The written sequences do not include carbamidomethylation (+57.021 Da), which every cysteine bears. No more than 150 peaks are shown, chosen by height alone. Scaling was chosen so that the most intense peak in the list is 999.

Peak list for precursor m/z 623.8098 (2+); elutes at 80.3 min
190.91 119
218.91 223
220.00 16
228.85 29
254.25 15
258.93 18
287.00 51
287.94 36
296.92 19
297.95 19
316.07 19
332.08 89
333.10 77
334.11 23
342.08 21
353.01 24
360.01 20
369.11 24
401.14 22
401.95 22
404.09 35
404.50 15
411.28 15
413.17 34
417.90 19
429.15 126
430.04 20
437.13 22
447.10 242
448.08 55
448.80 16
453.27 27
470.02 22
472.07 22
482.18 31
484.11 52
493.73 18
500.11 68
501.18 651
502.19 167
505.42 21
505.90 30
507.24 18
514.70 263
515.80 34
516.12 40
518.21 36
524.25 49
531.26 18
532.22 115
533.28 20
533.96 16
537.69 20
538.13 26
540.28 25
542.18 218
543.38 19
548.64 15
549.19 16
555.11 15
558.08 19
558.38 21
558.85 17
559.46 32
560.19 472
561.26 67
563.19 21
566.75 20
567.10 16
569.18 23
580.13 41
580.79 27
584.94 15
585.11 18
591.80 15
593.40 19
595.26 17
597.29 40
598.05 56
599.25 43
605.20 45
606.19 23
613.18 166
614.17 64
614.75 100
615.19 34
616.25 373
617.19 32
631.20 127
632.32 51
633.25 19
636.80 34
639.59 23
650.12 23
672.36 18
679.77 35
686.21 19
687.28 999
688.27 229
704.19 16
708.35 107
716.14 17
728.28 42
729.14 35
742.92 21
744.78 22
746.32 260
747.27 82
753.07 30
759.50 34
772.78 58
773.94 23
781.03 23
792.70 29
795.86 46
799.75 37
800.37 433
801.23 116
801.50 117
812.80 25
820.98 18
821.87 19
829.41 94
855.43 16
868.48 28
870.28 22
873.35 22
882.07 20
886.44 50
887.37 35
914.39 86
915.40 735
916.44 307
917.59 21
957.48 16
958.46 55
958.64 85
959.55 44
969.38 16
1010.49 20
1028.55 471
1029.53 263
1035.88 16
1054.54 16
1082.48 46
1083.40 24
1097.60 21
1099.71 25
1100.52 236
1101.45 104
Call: SMLDLADPAWK
Conf.: 0.99
Lower-ranked matches: none
Elemental formula: C56H87N13O17S
Precursor mass error: -1.1 ppm
Intensity explained: 73%
Stretches of unproven order: S1-M2
Fragment ions:
* 333.10 = y2
* 404.09 = y3
* 501.18 = y4
* 616.25 = y5
* 687.28 = y6
* 800.37 = y7
* 915.40 = y8
* 1028.55 = y9
* 514.70 = y9++
* 218.91 = b2
* 332.08 = b3
* 447.10 = b4
* 560.19 = b5
* 631.20 = b6
* 746.32 = b7
* 914.39 = b9
* 1100.52 = b10
* 1010.49 = y9-H2O
* 429.15 = b4-H2O
* 542.18 = b5-H2O
* 613.18 = b6-H2O
* 728.28 = b7-H2O
* 1082.48 = b10-H2O
* 190.91 = a2
* 532.22 = a5
* 614.75 = parent-H2O++
* 430.04 = b4-H2O isotope
* 448.08 = b4 isotope
* 502.19 = y4 isotope
* 543.38 = b5-H2O isotope
* 561.26 = b5 isotope
* 614.17 = b6-H2O isotope
* 617.19 = y5 isotope
* 632.32 = b6 isotope
* 688.27 = y6 isotope
* 747.27 = b7 isotope
* 801.23 = y7 isotope
* 916.44 = y8 isotope
* 1029.53 = y9 isotope
* 1083.40 = b10-H2O isotope
* 1101.45 = b10 isotope

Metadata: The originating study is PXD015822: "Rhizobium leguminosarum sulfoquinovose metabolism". Source species: Rhizobium cf. leguminosarum. Sample details: material: whole cell lysate; treatment: sulfoquinovose. Cleavage enzyme: trypsin. Peptides were fragmented with CID and the spectra were recorded on LTQ Orbitrap Elite. Fragment m/z values are accurate only to about 0.5.